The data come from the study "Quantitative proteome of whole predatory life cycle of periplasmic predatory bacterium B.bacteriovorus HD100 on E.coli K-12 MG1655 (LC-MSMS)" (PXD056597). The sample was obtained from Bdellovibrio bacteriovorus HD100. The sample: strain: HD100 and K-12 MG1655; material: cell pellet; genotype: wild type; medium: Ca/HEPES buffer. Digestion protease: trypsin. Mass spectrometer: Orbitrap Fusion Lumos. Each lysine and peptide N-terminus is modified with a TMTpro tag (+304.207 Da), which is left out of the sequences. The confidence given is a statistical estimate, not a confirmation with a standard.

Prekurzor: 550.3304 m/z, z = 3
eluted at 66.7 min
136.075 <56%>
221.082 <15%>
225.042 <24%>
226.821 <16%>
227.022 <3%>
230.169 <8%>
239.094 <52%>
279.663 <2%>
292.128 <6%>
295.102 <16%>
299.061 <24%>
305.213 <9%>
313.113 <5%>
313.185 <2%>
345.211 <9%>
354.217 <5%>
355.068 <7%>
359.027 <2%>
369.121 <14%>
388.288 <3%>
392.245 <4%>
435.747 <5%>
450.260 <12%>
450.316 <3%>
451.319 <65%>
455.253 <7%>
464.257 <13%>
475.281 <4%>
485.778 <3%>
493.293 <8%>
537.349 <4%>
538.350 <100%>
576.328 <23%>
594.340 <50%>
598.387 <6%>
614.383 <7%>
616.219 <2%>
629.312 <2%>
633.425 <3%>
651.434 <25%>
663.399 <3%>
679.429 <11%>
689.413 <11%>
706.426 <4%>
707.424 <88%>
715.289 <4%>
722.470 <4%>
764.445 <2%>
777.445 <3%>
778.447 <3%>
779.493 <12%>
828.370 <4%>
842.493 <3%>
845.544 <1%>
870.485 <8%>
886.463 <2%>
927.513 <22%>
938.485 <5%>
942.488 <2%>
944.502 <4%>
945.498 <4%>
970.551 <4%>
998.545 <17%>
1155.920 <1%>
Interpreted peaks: y1 at 451.319, y2 at 538.350, y3 at 651.434, y4 at 722.470, y5 at 779.493, b1 at 392.245, b2 at 493.293, b3 at 594.340, b4 at 707.424, b5 at 870.485, b6 at 927.513, b7 at 998.545, y3-H2O at 633.425, b2-H2O at 475.281, b3-H2O at 576.328, b4-H2O at 689.413, a4 at 679.429, a5 at 842.493, a7 at 970.551, int. YGA at 292.128, imm(Y) at 136.075, whole tag at 305.213
Sequence: STTLYGALSK
Chance of being right: 99%
Also possible: -
Modified residues: only the fixed ones
Formula: C62[13C]14H127N13[15N]4O22
Mass error: +0.1 ppm
Cleavages seen: 9 of 9
Source protein: protein-secreting ATPase (Bd1596, Q6MMN0)
Location: 328-337
Protein's organism: Bdellovibrio bacteriovorus